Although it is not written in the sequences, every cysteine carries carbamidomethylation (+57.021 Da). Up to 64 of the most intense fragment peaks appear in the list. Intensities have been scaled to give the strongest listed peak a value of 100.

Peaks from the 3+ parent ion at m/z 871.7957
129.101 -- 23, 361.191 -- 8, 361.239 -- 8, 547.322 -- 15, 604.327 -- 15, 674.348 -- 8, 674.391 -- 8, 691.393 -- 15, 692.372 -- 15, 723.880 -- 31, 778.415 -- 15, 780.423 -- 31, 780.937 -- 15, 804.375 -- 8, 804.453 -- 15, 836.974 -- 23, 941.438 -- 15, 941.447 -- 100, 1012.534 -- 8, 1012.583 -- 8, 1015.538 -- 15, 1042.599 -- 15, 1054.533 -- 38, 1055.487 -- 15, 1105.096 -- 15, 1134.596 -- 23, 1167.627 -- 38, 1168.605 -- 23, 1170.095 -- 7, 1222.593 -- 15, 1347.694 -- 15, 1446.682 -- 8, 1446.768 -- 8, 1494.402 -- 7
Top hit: FKEEGVREVVSSVLLPWYNSFK
Confidence: uncertain
Competing matches: none found
Peak identities:
129.101 -- 23 y1-H2O, 361.191 -- 8 ?, 361.239 -- 8 ?, 547.322 -- 15 ?, 604.327 -- 15 ?, 674.348 -- 8 b12²⁺, 674.391 -- 8 ?, 691.393 -- 15 ?, 692.372 -- 15 ?, 723.880 -- 31 b13²⁺, 778.415 -- 15 ?, 780.423 -- 31 b14²⁺, 780.937 -- 15 ?, 804.375 -- 8 ?, 804.453 -- 15 ?, 836.974 -- 23 b15²⁺, 941.438 -- 15 ?, 941.447 -- 100 y7, 1012.534 -- 8 ?, 1012.583 -- 8 ?, 1015.538 -- 15 ?, 1042.599 -- 15 ?, 1054.533 -- 38 y8, 1055.487 -- 15 ?, 1105.096 -- 15 y19²⁺, 1134.596 -- 23 ?, 1167.627 -- 38 y9, 1168.605 -- 23 ?, 1170.095 -- 7 ?, 1222.593 -- 15 ?, 1347.694 -- 15 b12, 1446.682 -- 8 ?, 1446.768 -- 8 b13, 1494.402 -- 7 ?

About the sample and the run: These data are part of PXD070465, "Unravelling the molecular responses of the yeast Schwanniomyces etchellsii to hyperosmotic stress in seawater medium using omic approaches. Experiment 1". Peptides were generated by digestion with trypsin. Data were collected on TripleTOF 6600+.